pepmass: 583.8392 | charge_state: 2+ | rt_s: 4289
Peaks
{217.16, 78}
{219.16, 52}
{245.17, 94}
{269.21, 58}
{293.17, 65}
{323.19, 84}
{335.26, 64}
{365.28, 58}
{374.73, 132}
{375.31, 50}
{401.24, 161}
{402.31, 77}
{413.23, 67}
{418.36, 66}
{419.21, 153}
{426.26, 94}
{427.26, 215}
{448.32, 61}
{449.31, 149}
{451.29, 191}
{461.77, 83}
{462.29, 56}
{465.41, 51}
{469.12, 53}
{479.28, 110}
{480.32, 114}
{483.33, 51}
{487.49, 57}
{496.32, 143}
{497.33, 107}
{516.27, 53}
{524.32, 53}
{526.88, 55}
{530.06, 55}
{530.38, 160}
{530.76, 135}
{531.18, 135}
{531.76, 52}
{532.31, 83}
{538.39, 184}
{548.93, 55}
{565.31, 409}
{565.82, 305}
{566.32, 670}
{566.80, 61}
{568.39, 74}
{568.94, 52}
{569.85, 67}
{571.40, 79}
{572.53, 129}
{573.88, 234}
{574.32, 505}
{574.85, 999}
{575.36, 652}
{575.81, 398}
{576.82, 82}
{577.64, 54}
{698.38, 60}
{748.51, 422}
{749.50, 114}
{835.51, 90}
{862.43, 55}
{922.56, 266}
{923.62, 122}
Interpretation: IMSSPLSK[iTRAQ8plex]
Confidence: 0.99
Mods: an iTRAQ 8-plex tag on K8
Formula: C44[13C]7H91N12[15N]O15S
Calculated mass: 1165.6683 Da
Precursor error: -3.9 ppm
Backbone bonds with an ion: 6 of 7
Order not fixed by the main ion series: I1-M2
Fragment assignments: 574.85 [prec-H2O++] | 748.51 [y(4)] | 922.56 [y(6)] | 451.29 [y(1)] | 538.39 [y(2)] | 401.24 [b(4)-H2O] | 419.21 [b(4)] | 374.73 [y(4)++] | 923.62 [y(6) iso1] | 749.50 [y(4) iso1] | 245.17 [b(2)] | 835.51 [y(5)] | 461.77 [y(6)++] | 217.16 [a(2)] | 418.36 [y(5)++] | 698.38 [b(7)-H2O] | 516.27 [b(5)]

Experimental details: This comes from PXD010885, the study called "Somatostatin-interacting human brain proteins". Origin (species): Homo sapiens. Affinity capture interactome study identifying human brain proteins that bind somatostatin. Biotinylated SST28, SST14 and a truncated control peptide (SST14Δ7–10) were used as baits on streptavidin beads with frontal lobe extracts from three non-dementia brains; eluates were iTRAQ 8-plex labelled and pooled for relative quantitation. Sample details: material: brain frontal lobe extract; clinical group: non-dementia postmortem; extract: streptavidin affinity capture eluate with biotinylated somatostatin peptide baits; mixed baits: SST28, SST14, SST14Δ7–10 control. Proteolytic enzyme: trypsin. The fragmentation method was CID, and the measurements were made on Orbitrap Fusion ETD. Fragments were measured at unit resolution, so match them within 0.5 m/z.